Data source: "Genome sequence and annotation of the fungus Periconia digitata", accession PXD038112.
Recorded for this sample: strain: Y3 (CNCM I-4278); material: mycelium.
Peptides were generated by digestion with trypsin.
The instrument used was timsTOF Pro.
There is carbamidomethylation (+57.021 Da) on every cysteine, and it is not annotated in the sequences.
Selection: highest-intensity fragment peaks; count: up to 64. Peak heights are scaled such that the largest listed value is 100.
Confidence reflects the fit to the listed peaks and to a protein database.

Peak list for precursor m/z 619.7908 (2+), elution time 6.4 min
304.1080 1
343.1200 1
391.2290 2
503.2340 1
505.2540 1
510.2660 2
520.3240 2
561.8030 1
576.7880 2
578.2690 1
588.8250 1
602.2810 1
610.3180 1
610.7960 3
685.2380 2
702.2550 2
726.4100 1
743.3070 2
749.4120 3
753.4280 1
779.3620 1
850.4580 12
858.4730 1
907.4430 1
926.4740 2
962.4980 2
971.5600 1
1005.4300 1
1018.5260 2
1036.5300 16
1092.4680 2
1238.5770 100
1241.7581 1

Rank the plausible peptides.
  SDGETETKPFK: 99%

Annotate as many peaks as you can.
391.2290,y(3)
610.7960,precursor-H2O 2+
702.2550,b(7)-H2O
749.4120,y(6)
850.4580,y(7)
1036.5300,y(9)
1092.4680,b(10)
1238.5770,precursor

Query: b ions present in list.
b10.

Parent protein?
Cytochrome c oxidase subunit (PDIGIT_LOCUS12315, A0A9W4XPR9), residues 2 to 12.

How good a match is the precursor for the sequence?
Theoretical m/z = 619.7986, thus error = -12.6 ppm.

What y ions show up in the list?
y3, y6, y7 and y9.